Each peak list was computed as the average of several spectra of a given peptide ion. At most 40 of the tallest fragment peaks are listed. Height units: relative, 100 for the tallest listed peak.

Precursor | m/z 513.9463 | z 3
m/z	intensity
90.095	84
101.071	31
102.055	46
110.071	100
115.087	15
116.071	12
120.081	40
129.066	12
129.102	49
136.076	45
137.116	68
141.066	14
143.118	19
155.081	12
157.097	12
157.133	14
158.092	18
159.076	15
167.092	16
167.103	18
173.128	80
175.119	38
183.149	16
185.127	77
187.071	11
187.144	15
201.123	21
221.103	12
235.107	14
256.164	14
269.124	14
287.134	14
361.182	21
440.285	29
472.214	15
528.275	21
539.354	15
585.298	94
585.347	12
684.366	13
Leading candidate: TK(+8)YALVGDVGGTNAR(+10)
Estimated confidence: near certain
PTMs: a heavy SILAC label on K2 and a heavy SILAC label on R15
Formula: C53[13C]12H108N14[15N]6O22
Intensity explained: 26%
Cleavages seen: 6 of 14
Species: Escherichia coli
Residues whose order the peaks leave open: T1-L5, V6-D8, G11-N13
Peak identities: 585.298: y6, 185.127: y1, 136.076: Y immonium, 528.275: y5, 269.124: int. TNA-H2O, 256.164: y2, 287.134: int. TNA, 684.366: y7, 585.347: b5

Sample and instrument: Species sampled: Escherichia coli. MS2 fragmentation method: HCD.